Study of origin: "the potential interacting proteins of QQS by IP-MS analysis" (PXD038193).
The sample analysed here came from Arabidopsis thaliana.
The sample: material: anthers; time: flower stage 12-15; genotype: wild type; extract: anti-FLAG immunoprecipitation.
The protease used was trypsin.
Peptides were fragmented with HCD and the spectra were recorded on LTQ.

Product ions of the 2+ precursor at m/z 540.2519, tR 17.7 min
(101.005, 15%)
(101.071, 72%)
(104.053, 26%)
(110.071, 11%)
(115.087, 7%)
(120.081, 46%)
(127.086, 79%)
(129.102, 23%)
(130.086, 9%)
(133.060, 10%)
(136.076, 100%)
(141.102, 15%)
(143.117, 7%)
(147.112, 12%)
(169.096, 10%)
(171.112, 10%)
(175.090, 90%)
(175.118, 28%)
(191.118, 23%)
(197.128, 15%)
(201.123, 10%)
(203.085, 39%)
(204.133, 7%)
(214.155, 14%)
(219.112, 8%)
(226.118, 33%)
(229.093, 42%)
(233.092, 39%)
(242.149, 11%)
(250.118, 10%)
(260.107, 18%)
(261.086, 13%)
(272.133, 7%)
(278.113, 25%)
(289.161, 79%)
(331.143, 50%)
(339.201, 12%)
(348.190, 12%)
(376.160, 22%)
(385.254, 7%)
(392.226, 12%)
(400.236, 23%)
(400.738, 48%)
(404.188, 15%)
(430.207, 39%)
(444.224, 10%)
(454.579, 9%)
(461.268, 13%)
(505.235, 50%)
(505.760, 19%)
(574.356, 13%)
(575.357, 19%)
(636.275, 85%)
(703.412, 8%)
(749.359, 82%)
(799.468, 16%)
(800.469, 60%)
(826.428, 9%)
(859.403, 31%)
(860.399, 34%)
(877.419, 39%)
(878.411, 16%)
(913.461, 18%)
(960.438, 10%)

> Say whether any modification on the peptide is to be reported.
No modification to report.

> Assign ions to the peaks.
* 101.071 = Q immonium
* 104.053 = M immonium
* 175.090 = a2
* 175.118 = y1
* 203.085 = b2
* 214.155 = internal QL-CO
* 242.149 = internal QL
* 260.107 = internal MQ
* 272.133 = y2-NH3
* 289.161 = y2
* 331.143 = b3
* 404.188 = y3
* 430.207 = y7-H2O++
* 444.224 = b4
* 505.235 = y4
* 636.275 = y5
* 749.359 = y6
* 859.403 = y7-H2O
* 860.399 = y7-NH3
* 877.419 = y7

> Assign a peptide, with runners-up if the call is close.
{"AMQLMTDNR": 0.99}

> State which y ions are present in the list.
y1, y2, y3, y4, y5, y6 and y7.

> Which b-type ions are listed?
b2, b3 and b4.

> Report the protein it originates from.
CBS domain-containing protein CBSX3, mitochondrial (CBSX3, Q9LEV3), residues 154 to 162 (other genes whose proteins hold it: 2).

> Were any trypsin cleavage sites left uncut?
Zero missed sites.